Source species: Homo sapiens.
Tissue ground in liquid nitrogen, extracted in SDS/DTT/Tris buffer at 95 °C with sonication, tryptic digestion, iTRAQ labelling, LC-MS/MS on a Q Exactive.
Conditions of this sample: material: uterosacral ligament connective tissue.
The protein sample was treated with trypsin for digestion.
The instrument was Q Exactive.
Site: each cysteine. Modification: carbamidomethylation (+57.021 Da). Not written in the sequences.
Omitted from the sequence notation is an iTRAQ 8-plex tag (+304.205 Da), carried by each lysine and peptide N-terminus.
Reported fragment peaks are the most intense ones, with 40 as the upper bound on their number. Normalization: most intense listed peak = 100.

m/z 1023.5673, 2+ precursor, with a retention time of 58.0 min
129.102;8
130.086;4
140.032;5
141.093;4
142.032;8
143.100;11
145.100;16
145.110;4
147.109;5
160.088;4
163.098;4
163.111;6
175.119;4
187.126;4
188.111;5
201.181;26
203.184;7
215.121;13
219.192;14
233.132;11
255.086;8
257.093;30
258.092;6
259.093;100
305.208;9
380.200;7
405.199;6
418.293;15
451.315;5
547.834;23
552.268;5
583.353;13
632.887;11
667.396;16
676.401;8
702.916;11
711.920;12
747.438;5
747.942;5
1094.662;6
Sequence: FGTVLTEHVAAAELGAR
Certainty: tentative
Observed mass: 2045.120 Da
Peaks accounted for: 175.119 = y1+